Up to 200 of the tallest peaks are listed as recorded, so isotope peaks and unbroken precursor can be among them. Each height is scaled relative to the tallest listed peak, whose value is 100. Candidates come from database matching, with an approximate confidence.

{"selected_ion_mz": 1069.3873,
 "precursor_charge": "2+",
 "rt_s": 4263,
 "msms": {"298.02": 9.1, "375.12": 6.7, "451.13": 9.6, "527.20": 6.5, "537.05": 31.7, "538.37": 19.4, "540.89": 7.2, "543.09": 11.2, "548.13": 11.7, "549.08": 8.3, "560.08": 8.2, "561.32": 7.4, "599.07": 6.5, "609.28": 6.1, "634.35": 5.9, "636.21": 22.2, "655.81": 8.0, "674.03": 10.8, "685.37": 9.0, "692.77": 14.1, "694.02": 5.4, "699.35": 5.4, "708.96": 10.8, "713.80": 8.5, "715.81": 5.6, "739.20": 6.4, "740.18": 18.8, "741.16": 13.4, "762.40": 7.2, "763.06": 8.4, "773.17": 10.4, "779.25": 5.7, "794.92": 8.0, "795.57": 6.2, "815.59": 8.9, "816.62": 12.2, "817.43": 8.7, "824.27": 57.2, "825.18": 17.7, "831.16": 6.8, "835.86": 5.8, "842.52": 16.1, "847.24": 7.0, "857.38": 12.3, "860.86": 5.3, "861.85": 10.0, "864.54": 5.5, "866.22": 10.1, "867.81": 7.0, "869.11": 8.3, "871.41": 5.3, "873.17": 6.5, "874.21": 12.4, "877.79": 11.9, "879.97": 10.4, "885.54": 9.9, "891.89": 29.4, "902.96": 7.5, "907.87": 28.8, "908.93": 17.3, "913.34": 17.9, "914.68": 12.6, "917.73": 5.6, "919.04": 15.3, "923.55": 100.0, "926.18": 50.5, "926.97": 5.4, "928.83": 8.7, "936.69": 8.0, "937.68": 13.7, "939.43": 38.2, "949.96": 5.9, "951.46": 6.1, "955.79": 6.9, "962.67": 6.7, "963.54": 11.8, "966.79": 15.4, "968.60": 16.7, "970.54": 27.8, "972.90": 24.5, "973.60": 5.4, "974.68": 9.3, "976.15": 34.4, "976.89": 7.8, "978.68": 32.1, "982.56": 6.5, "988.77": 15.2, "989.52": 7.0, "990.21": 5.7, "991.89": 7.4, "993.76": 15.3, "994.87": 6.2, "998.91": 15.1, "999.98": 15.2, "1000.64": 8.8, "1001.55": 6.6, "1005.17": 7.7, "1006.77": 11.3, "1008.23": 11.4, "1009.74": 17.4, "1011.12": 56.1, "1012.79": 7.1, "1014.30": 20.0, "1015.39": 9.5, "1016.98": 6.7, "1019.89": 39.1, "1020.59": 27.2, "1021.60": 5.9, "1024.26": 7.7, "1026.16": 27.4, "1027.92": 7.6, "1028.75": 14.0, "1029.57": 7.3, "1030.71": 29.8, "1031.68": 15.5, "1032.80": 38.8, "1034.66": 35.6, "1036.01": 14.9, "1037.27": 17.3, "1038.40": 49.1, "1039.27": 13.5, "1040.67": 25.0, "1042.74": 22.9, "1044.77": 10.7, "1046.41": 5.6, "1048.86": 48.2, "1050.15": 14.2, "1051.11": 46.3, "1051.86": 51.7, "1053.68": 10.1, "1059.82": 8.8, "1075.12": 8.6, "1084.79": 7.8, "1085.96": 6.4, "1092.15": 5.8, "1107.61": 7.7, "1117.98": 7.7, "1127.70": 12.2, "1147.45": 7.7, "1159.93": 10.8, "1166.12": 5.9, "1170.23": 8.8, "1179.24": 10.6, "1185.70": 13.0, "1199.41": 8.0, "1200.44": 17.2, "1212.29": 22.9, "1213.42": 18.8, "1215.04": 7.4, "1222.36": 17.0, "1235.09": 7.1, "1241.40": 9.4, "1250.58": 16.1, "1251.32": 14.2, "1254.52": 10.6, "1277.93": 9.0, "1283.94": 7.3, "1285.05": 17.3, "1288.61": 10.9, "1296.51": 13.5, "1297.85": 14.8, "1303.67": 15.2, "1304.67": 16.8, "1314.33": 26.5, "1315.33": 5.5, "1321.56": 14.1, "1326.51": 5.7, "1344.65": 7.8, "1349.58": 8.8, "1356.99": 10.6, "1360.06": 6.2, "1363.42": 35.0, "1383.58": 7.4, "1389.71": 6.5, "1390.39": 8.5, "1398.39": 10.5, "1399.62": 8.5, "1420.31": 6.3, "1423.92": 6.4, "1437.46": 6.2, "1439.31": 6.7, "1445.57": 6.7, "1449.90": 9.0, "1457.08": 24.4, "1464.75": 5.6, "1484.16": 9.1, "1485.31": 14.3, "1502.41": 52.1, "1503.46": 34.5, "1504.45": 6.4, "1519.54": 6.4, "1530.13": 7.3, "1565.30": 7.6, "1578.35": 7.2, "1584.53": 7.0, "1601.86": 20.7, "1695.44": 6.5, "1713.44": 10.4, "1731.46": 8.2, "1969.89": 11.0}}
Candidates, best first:
* DYEEVGMDSGEGEGEGGEEY [0.90]
PTMs: none | Elemental formula: C86H120N20O42S | Mass error: +0.5 ppm | Bond coverage: 9 of 19
Peak identities:
- 740.18: y7+
- 869.11: y8+
- 926.18: y9+
- 1199.41: y12+
- 1314.33: y13+
- 1502.41: y15+
- 537.05: b4+
- 636.21: b5+
- 824.27: b7+
- 1026.16: b9+
- 1212.29: b11+
- 1398.39: b13+
- 1584.53: b15+
- 1037.27: y10-H2O+
- 1008.23: b9-H2O+
- 1251.32: b12-H2O+
- 1437.46: b14-H2O+
- 825.18: b7+ iso1
- 1213.42: b11+ iso1
- 1315.33: y13+ iso1
- 1503.46: y15+ iso1

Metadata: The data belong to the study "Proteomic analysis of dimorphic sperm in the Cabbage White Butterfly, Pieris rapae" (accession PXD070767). The sample originates from Pieris rapae rapae. Sample details: health: wild-caught adult male. Cleaved with trypsin. Instrument = Orbitrap Fusion Lumos; fragmentation = CID. Fragment m/z values are accurate only to about 0.5.